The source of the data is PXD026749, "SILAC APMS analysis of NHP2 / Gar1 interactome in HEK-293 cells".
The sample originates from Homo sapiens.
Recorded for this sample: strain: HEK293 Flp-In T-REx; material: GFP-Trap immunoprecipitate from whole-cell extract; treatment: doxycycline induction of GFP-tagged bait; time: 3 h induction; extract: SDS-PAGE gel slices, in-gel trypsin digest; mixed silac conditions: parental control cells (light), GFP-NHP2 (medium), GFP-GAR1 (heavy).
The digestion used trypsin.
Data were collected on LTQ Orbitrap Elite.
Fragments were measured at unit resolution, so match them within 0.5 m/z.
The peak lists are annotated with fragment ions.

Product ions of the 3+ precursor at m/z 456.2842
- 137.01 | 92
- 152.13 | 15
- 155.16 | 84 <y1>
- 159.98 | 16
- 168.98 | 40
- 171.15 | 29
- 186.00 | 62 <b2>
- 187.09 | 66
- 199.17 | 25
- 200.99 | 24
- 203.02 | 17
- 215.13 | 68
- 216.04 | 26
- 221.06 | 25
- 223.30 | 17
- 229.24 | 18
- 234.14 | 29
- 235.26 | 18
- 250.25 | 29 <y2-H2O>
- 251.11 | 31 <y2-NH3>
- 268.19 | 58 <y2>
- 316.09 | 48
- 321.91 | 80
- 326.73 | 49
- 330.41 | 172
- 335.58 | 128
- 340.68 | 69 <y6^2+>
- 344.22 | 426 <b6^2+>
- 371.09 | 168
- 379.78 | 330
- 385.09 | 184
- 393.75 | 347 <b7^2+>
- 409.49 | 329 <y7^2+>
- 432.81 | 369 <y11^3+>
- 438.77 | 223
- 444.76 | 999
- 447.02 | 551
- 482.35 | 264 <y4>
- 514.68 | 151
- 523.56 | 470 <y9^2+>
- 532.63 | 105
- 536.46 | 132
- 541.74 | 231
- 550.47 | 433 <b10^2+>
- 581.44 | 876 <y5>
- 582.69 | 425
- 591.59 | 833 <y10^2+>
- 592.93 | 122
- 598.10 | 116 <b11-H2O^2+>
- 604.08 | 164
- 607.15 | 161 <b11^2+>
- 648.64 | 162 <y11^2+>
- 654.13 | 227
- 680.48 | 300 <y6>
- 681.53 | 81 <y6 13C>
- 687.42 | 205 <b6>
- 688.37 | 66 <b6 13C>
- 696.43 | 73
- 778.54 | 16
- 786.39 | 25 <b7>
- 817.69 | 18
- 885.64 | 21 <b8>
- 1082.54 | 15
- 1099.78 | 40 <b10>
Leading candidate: ANK[+8.0142]LDHVVTIIK[+8.0142]
Chance of being right: 99%
Molecular formula: C49[13C]12H107N13[15N]4O17 | Monoisotopic mass: 1365.8315 Da | Intensity explained: 53% | Bonds covered: 9 of 11 | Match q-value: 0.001 | Protein: Protein arginine N-methyltransferase 1 (PRMT1, Q99873) | Protein positions: 132-143 | Protein's organism: Homo sapiens | Residues the ladder does not order: L4-D5, T9-I10